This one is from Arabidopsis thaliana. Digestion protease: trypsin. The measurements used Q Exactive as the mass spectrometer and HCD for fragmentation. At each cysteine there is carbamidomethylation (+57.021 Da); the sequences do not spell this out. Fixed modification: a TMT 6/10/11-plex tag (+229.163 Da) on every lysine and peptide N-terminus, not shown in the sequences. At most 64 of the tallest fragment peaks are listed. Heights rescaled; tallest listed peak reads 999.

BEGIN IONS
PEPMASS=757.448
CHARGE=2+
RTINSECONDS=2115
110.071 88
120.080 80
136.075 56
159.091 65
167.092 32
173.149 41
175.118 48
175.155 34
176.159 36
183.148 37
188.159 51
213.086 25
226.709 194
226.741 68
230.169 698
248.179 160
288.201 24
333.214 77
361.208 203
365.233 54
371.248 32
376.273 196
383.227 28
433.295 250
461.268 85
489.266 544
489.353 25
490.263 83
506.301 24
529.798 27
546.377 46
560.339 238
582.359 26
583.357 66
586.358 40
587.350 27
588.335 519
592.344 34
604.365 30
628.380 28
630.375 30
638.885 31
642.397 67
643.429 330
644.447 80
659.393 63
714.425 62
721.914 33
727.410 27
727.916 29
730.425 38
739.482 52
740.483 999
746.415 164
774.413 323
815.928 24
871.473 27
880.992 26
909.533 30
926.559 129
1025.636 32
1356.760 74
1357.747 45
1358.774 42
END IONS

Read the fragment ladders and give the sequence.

The 2+ precursor at m/z 757.448 corresponds to a neutral mass of 1512.881 Da.

y ladder (C-terminus first), start = water + proton (19.018):
y1 376.273: +357.255 = K(+229.16)
y2 433.295: +57.022 = G
y3 546.377: +113.082 = L/I
y4 643.429: +97.052 = P
y5 740.483: +97.054 = P
y6 926.559: +186.076 = W
y7 1025.636: +99.077 = V
The last y ion falls 488.25 short of MH+, which corresponds to a gap that could be C(+57.02) + V, or M + Q, after taking off the terminal +229.16

b series, N-terminal end first, starting from the mass of a proton (1.007):
b1 361.208: +360.201 = M with the terminal +229.16
b2 489.266: +128.058 = Q
b3 588.335: +99.069 = V
b4 774.413: +186.078 = W
b5 871.473: +97.060 = P

We match the spectrum to MQVWPPIGK, calculated mass 1512.889 Da. The masses do not tell L from I, so that choice is not read from the ladders.

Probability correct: 0.99
Labelled peaks: 159.091 (immonium W) | 230.169 (tag ion) | 333.214 (a1) | 361.208 (b1) | 376.273 (y1) | 433.295 (y2) | 461.268 (a2) | 489.266 (b2) | 490.263 (b2+i) | 546.377 (y3) | 560.339 (a3) | 588.335 (b3) | 643.429 (y4) | 740.483 (y5) | 746.415 (a4) | 774.413 (b4) | 871.473 (b5) | 909.533 (y6-NH3) | 926.559 (y6) | 1025.636 (y7)